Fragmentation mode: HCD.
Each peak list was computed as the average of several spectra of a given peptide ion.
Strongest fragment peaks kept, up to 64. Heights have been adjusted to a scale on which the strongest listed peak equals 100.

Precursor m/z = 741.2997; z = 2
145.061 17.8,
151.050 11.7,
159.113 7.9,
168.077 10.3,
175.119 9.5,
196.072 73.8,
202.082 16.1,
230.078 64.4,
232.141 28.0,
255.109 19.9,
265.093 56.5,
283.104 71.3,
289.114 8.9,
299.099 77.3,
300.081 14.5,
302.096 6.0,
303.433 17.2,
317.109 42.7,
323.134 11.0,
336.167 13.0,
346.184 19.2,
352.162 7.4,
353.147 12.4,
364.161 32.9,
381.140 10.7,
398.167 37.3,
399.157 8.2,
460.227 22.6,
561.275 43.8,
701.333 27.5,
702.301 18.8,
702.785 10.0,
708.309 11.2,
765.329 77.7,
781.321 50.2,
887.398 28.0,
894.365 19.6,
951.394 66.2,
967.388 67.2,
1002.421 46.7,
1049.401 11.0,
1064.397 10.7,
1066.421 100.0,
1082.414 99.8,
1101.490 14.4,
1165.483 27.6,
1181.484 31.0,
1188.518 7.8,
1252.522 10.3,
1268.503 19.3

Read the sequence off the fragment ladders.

The precursor, m/z 741.2997 with charge state 2+, has neutral mass 1480.585 Da.

The y ions, taken from the C-terminus, build up from water plus a proton (19.018):
y1 175.119: +156.101 = R
y2 232.141: +57.022 = G
y3 346.184: +114.043 = N
y4 460.227: +114.043 = N
y5 561.275: +101.048 = T
y6 708.309: +147.034 = M(+15.99)
y7 765.329: +57.020 = G
y8 894.365: +129.036 = E
y9 951.394: +57.029 = G
y10 1066.421: +115.027 = D
y11 1165.483: +99.062 = V
y12 1252.522: +87.039 = S
Subtract the last y ion from the whole peptide (MH+): 229.07 = a gap that may be D + N (this step gives no order)

b-ion series, N-terminus onward, starting at 1.007 (a proton):
b2 230.078: +229.071 = a gap that may be D + N (this step gives no order)
b3 317.109: +87.031 = S

Together the steps give [229.071]SVDGEGM[Oxidation]TNNGR, with each open stretch written as its mass.

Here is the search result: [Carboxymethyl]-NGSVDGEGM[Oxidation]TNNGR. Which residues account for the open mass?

- [Carboxymethyl]-NG: calculated 229.070, observed 229.071
Whole peptide: calculated 1480.585 Da, measured 1480.585.

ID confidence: 99%
What each peak is: 175.12 y1; 232.14 y2; 346.18 y3; 460.23 y4; 561.28 y5; 708.31 y6; 765.33 y7; 894.37 y8; 951.39 y9; 1066.42 y10; 1165.48 y11; 1252.52 y12; 230.08 b2; 317.11 b3; 701.33 y7-CH4SO; 887.40 y9-CH4SO; 1002.42 y10-CH4SO; 1049.40 y10-NH3; 1101.49 y11-CH4SO; 1188.52 y12-CH4SO; 299.10 b3-H2O; 300.08 b3-NH3; 398.17 b4-H2O; 145.06 a1; 202.08 a2; 289.11 a3; 302.10 int. DGE